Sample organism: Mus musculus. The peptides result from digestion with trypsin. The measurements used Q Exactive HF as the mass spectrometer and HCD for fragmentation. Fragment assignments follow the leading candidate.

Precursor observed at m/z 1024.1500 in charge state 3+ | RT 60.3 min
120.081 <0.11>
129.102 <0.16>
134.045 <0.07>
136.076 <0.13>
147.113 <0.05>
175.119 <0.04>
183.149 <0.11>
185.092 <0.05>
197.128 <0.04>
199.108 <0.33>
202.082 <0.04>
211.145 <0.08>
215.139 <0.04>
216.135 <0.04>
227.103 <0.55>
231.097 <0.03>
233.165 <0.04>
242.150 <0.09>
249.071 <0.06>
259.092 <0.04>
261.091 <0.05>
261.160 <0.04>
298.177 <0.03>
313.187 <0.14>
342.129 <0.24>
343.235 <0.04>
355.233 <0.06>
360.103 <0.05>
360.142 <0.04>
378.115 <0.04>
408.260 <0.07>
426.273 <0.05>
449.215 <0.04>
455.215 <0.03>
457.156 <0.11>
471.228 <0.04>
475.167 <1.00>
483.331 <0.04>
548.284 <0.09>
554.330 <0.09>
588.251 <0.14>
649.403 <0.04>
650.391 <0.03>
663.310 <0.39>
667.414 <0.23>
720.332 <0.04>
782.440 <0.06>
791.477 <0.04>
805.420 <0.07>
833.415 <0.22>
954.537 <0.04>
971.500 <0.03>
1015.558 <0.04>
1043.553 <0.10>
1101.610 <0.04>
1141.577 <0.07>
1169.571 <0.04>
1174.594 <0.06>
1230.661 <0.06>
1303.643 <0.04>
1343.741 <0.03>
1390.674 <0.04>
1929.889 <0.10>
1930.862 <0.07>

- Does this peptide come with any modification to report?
  Yes. Modification(s): deamidation on N5.

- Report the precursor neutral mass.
  Taking the proton mass 1.00728 off the m/z and then multiplying by 3 gives 3069.428 Da.

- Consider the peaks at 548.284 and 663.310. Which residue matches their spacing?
  It works out to 115.026, which fits asparagine (N) with deamidation (residue mass 115.027).

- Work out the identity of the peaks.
  120.081 imm. F
134.045 y1
136.076 imm. Y
183.149 internal LP-28
185.092 internal PS
199.108 internal PE-28
202.082 internal SN
211.145 internal LP
216.135 internal SK
227.103 internal PE
242.150 internal IQ
249.071 y2
261.091 internal ME
313.187 internal PSK
342.129 internal PED
355.233 internal IQL
360.103 y3-18
378.115 y3
426.273 internal PSKI
449.215 b3
455.215 internal LPED
457.156 y4-18
471.228 internal PIME
475.167 y4
483.331 internal KIQL
548.284 b4
554.330 internal PSKIQ
588.251 y5
663.310 b5
667.414 internal PSKIQL
720.332 b6
805.420 a7
833.415 b7
1015.558 a9
1043.553 b9
1141.577 y10
1174.594 b10
1303.643 b11
1390.674 b12

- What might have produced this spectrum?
  YREVN(deam)GLPIMESNYFDPSKIQLPEDD
Match confidence: 0.99
Competing matches: nothing close